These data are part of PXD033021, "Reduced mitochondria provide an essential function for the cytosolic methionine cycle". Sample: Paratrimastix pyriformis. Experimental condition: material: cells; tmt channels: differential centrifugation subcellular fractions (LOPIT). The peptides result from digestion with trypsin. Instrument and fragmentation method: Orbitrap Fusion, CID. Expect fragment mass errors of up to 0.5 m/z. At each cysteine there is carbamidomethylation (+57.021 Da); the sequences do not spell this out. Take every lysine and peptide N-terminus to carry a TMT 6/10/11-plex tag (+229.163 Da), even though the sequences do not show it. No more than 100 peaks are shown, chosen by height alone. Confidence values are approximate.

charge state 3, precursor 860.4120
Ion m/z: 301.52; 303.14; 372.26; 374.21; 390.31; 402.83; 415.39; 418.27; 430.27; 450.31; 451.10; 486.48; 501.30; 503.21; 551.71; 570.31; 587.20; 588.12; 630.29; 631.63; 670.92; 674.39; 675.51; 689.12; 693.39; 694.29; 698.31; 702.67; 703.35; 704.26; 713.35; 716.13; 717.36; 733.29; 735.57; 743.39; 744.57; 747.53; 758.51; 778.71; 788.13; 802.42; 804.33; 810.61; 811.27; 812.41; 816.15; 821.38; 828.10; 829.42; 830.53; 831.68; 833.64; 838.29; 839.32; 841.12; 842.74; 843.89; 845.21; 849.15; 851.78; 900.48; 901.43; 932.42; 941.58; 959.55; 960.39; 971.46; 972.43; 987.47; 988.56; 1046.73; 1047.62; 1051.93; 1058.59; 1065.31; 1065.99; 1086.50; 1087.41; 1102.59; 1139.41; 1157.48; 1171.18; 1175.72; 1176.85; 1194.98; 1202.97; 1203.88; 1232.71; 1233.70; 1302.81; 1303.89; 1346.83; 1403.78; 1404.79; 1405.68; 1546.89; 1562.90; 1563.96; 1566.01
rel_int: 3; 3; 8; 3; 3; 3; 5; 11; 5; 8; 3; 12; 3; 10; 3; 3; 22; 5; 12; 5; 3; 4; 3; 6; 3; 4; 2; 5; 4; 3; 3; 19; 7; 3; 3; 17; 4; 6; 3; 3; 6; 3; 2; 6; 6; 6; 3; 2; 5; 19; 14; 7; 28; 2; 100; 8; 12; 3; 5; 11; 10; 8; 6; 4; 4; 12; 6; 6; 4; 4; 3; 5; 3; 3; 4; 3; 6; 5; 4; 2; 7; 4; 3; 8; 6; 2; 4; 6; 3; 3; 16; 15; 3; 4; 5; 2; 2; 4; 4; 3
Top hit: TVAELSESEGNM(ox)DAALEHFQR (99%)
Elemental formula: C105[13C]4H172N29[15N]O40S | Monoisotopic mass: 2578.2172 Da | Precursor mass error: -1.2 ppm | Explained intensity: 28% | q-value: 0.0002 | From protein: Alpha-soluble NSF attachment protein (PAPYR_4886, A0ABQ8UKZ0) | Order not fixed by the main ion series: T1-V2, S6-E7, S8-E9, N11-M12, F19-R21
Matched peaks:
mz,ion
587.20,y4
716.13,y5
829.42,y6
743.39,b5
959.55,b7
630.29,b4
486.48,y8++
900.48,y7
450.31,y3
1175.72,b9
1176.85,b9 13C
971.46,y8
960.39,b7 13C
901.43,y7 13C
588.12,y4 13C
430.27,b2
1086.50,y9
744.57,b5 13C
972.43,y8 13C
1232.71,b10
501.30,b3
698.31,y5-H2O